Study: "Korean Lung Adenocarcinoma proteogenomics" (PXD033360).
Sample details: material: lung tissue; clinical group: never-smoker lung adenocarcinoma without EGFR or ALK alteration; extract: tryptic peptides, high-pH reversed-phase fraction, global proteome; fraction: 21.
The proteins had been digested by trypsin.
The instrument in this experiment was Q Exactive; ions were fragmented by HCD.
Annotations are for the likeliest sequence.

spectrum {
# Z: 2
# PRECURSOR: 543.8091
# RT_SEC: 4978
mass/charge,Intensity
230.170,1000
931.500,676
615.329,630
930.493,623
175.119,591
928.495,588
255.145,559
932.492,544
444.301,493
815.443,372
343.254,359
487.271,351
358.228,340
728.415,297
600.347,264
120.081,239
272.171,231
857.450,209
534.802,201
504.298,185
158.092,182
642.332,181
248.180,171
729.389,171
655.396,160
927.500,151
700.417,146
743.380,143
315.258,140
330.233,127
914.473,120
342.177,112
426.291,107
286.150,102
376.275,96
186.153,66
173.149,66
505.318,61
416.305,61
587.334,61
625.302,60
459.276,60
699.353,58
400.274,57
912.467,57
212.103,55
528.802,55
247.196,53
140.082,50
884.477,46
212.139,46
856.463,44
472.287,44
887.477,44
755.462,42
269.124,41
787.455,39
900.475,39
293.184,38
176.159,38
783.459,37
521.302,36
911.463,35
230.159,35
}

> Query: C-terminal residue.
It is arginine (R).

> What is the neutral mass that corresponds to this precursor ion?
Evaluating 2 × (m/z − 1.00728) gives 1085.604 Da.

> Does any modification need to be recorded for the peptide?
Yes. Modification list: a TMT 6/10/11-plex tag on the N-terminus.

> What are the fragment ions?
175.12 is y1+ +R, 272.17 is y2+ +P, 472.29 is y4+ +LS, 600.35 is y5+ +Q, 729.39 is y6+ +E, 358.23 is b1+ +[TMT6plex]-Q, 487.27 is b2+ +E, 615.33 is b3+ +Q, 728.42 is b4+ +L, 815.44 is b5+ +S, 158.09 is y1-NH3+, 255.15 is y2-NH3+, 342.18 is y3-NH3+, 330.23 is a1+, 459.28 is a2+, 587.33 is a3+, 700.42 is a4+, 787.46 is a5+, 534.80 is parent-H2O++, 230.17 is whole tag

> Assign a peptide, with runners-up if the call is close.
[TMT6plex]-QEQLSPR (99%)

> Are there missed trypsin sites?
None present.

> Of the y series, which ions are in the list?
y1, y2, y4, y5 and y6.

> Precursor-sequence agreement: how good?
The deviation from the calculated m/z of 543.8089 is +0.4 ppm.